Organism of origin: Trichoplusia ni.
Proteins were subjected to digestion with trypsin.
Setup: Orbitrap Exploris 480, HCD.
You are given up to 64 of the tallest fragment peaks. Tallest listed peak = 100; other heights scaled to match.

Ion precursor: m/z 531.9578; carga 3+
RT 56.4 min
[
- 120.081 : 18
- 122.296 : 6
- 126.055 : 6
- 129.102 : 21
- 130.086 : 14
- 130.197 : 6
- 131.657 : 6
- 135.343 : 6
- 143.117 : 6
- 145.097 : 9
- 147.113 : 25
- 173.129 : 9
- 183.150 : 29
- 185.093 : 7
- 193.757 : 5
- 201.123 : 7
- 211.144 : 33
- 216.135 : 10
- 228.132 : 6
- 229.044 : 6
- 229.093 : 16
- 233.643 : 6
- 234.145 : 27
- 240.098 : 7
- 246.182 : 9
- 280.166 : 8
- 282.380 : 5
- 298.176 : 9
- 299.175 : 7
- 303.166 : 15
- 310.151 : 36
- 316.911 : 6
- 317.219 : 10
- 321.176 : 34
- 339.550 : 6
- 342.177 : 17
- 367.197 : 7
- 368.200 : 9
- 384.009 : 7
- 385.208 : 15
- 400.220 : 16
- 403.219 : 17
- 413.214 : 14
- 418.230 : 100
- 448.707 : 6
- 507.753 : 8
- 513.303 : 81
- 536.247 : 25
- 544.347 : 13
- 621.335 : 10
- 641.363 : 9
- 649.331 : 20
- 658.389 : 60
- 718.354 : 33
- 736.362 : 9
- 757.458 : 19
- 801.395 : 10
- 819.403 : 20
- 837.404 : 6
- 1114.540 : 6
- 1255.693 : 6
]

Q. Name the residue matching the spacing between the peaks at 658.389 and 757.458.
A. The gap amounts to 99.069; the matching residue is valine (V) at residue mass 99.068.

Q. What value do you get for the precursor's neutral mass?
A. The calculation (m/z − 1.00728) × 3 returns 1592.852 Da.

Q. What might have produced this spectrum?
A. TAHPELSTVNNLAVK (confidence 99%)

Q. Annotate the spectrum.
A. y6 (658.389) | b3 (310.151) | b7-18 (718.354) | y1 (147.113) | b5 (536.247) | y1-18 (129.102) | b8-18 (819.403) | b6 (649.331) | y7 (757.458) | int(NNL) (342.177) | int(NNLA) (413.214) | y1-17 (130.086) | y5 (544.347) | y3 (317.219) | a6 (621.335) | y6-17 (641.363) | a2 (145.097) | b7 (736.362) | y2 (246.182) | b8 (837.404)

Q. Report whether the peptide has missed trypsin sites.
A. It has none.